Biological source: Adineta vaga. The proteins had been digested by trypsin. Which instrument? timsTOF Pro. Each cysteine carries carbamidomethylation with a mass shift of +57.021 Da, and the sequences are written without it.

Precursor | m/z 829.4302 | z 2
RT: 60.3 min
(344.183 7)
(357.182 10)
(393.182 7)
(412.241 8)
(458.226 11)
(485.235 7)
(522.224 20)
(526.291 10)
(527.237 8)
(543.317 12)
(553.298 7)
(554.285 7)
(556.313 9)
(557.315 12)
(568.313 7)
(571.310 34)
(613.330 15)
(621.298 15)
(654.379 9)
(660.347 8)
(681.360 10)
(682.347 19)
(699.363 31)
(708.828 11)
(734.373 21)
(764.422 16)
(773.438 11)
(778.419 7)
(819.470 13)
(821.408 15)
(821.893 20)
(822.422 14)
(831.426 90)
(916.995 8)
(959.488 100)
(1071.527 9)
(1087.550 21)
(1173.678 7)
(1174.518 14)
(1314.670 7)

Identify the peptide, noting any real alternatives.
TLENLQPQLVEMDK - secure

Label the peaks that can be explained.
- 959.488: y_8
- 571.310: b_5
- 699.363: b_6
- 1087.550: y_9
- 734.373: y_6
- 522.224: y_4
- 682.347: b_6-NH3
- 621.298: y_5
- 543.317: a_5
- 458.226: b_4
- 681.360: b_6-H2O
- 553.298: b_5-H2O
- 393.182: y_3
- 778.419: b_7-H2O
- 485.235: int. ENLQ
- 344.183: b_3
- 554.285: b_5-NH3
- 1314.670: y_11

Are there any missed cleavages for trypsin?
None were missed.

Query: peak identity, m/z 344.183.
m/z 344.183 = b_3; the first 3 residues (TLE), charge 1+.

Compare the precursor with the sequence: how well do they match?
Expected m/z 829.4269; deviation +4.0 ppm.